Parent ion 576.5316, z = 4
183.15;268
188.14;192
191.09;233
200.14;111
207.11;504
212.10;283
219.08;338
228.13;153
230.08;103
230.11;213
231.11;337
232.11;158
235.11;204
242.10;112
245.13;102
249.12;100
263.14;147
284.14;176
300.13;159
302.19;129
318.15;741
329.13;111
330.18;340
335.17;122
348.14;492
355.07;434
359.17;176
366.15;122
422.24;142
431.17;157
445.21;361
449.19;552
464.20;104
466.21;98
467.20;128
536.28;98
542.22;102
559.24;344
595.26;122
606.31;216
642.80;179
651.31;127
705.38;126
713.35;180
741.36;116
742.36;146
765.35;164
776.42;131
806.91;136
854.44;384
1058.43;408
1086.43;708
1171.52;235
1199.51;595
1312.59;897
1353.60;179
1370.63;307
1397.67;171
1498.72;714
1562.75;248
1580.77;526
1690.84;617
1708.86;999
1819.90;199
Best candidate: MSFTQPINEILILNDNFQK, carrying a calcium ion in place of two protons (+37.947 Da) at an undetermined site 90%
Protein: Nucleoporin NUP82 (NUP82, P40368)
Labelled peaks: y(14)+ = 1708.86 | b(11)+ = 1312.59 | y(12)+ = 1498.72 | b(9)+ = 1086.43 | y(14)-H2O+ = 1690.84 | b(10)+ = 1199.51 | b(4)-H2O+ = 449.19 | internal SF-CO = 207.11 | b(3)-H2O+ = 348.14 | a(9)+ = 1058.43 | b(2)+ = 219.08 | internal FT-H2O = 231.11 | internal TQ-H2O = 212.10 | a(10)+ = 1171.52 | a(2)+ = 191.09 | internal TQ = 230.11 | internal SF = 235.11 | y(15)-NH3+ = 1819.90 | y(6)+ = 765.35 | internal IN = 228.13 | y(3)+ = 422.24 | b(4)+ = 467.20 | y(5)+ = 651.31 | b(5)+ = 595.26 | b(3)+ = 366.15 | y(12)-NH3++ = 741.36 | internal IN-CO = 200.14 | internal ND = 230.08 | internal FT = 249.12 | y(4)+ = 536.28

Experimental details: Sample species: Saccharomyces cerevisiae. Proteolysis was carried out with trypsin. Instrument = Orbitrap Fusion Lumos. Multiply charged fragments may be listed at their singly charged m/z, since the data were charge-deconvoluted.